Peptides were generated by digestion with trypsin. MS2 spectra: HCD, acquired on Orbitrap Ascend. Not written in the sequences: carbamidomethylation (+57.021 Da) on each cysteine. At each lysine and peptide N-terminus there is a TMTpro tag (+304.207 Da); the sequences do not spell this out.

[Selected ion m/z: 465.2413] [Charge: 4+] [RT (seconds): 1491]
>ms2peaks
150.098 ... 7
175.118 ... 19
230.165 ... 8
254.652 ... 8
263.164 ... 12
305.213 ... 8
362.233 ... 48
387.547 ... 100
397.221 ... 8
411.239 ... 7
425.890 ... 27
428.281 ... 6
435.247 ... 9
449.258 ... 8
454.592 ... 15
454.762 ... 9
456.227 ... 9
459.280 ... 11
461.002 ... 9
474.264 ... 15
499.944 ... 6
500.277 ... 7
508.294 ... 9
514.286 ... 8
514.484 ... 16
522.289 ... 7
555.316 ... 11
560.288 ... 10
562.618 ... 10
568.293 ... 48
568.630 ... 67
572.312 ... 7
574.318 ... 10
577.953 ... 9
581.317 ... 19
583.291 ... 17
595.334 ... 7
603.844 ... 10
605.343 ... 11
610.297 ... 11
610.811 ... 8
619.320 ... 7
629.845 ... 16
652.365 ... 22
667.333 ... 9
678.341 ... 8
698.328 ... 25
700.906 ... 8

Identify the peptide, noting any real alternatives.
  YDDGRGPPGNPPRR 99%

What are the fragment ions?
175.118 (y1+) | 263.164 (y4++) | 397.221 (y7++) | 474.264 (y9++) | 387.547 (y11+++) | 425.890 (y12+++) | 698.328 (b3+) | 456.227 (b5++) | 610.297 (b9++) | 411.239 (y3-NH3+) | 508.294 (y4-NH3+) | 254.652 (y4-NH3++) | 572.312 (y11-NH3++) | 305.213 (intact tag)

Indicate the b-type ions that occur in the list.
b3, b5 and b9.

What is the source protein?
Selenoprotein K (SELENOK, Q9Y6D0, Homo sapiens), residues 60 to 73; number of other genes with the same peptide: 1.

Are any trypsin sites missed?
Missed cleavage count: 2; located after R5 and R13.

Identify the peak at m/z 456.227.
m/z 456.227, ion b5++, the first 5 residues (YDDGR), charge 2+.